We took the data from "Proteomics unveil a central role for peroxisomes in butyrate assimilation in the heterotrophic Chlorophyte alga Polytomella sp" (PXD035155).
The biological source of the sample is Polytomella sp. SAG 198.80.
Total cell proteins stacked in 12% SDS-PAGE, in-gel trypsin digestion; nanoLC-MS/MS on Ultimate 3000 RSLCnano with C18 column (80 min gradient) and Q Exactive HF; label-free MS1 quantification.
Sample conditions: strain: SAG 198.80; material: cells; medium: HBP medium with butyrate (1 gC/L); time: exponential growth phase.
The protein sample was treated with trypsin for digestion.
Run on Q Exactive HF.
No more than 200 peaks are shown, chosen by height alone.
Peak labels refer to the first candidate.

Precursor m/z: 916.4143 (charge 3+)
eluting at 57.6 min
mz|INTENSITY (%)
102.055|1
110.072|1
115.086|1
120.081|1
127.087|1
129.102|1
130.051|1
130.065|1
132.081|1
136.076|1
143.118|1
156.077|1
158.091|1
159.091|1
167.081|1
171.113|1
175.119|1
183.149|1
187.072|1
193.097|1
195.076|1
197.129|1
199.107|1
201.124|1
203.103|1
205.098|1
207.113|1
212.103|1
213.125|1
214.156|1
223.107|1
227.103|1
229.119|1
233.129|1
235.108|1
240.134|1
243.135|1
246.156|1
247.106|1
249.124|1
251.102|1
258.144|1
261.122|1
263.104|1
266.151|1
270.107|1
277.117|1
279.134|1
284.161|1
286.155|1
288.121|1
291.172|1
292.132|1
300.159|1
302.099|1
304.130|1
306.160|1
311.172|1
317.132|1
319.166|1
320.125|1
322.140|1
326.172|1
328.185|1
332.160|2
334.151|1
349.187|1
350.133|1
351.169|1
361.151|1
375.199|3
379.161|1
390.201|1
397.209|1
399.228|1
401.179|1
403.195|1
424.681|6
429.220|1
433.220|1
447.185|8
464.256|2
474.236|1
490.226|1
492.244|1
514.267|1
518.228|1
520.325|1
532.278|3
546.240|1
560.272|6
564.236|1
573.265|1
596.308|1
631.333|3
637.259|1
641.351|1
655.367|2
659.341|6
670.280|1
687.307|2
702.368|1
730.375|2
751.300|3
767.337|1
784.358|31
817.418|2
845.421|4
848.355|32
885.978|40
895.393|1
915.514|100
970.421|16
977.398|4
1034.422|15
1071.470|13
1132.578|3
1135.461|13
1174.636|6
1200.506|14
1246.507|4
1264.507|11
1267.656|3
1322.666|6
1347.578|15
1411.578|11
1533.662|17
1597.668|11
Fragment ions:
175.119  y1
246.156  y2
375.199  y3
490.226  y4
637.259  y5
751.300  y6
848.355  y7
424.681  y7 2+
977.398  y8
1034.422  y9
1135.461  y10
1264.507  y11
1411.578  y12
1597.668  y13
171.113  b2
258.144  b3
492.244  b5
158.091  y1-NH3
573.265  y5-CH4SO
687.307  y6-CH4SO
784.358  y7-CH4SO
970.421  y9-CH4SO
1071.470  y10-CH4SO
1200.506  y11-CH4SO
1246.507  y11-H2O
1347.578  y12-CH4SO
1533.662  y13-CH4SO
240.134  b3-H2O
403.195  b4-H2O
474.236  b5-H2O
143.118  a2
187.072  int AD
199.107  int EP-CO
201.124  int LS
207.113  int YA-CO
212.103  int PN
223.107  int SY-CO
227.103  int EP
229.119  int DL
233.129  int PY-CO
235.108  int YA
249.124  int FE-CO
251.102  int SY
261.122  int PY
270.107  int ETG-H2O
277.117  int FE
286.155  int VW
288.121  int ETG
304.130  int SYA-H2O
322.140  int SYA
328.185  int DLV
332.160  int YAP
350.133  int YAD
433.220  int VWF
447.185  int PYAD
514.267  int DLVW
560.272  int PYADL
659.341  int PYADLV
102.055  imm E
120.081  imm F
136.076  imm Y
159.091  imm W
Sequence: GLSYAPYADLVWFETGEPNM(+15.99)DEAR
P(correct): 0.99
Modified residues: oxidation on M20
Calculated mass: 2746.2221 Da
Precursor mass error: -0.4 ppm
Matched intensity: 57%
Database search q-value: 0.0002
Order not shown by the fragments: G1-L2, Y4-A5, P6-V11